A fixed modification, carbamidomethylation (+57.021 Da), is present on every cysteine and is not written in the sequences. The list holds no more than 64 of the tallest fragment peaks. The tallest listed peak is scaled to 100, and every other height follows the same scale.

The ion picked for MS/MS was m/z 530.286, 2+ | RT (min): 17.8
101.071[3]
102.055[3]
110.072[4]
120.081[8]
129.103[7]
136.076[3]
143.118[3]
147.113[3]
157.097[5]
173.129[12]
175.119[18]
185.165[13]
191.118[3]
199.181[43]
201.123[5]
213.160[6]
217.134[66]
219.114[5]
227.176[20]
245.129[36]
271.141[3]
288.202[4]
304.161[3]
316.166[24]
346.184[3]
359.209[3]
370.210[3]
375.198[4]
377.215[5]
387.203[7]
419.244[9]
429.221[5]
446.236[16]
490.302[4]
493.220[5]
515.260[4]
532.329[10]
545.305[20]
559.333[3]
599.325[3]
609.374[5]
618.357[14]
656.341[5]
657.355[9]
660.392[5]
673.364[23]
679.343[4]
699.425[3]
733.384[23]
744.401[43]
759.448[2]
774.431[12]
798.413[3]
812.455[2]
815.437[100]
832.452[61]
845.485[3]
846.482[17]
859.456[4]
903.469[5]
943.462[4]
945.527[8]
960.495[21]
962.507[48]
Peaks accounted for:
- 175.119: y1 +R
- 288.202: y2 +L
- 419.244: y3 +M
- 532.329: y4 +L
- 660.392: y5 +Q
- 774.431: y6 +N
- 903.469: y7 +E
- 960.495: y8 +G
- 157.097: b2 +VG
- 943.462: y8-17
- 129.103: a2
- 101.071: immonium Q
- 102.055: immonium E
Likeliest peptide: VGENQLMLR
Estimated confidence: fairly high
Mods: none | Molecular formula: C44H78N14O14S | Calculated monoisotopic mass: 1058.5543 Da | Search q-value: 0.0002 | Source protein: Lipoprotein, putative (VC_1195, Q9KSR1) | Location: 104-112 | Protein's organism: Vibrio cholerae | Neutral mass: 1058.557 Da

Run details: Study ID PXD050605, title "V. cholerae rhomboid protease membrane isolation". The biological source of the sample is Vibrio cholerae O1 biovar El Tor str. N16961. Recorded for this sample: strain: N16961; material: membrane fraction; fraction: gel band 10. Protease for the digest: trypsin. MS used: Orbitrap Fusion Lumos.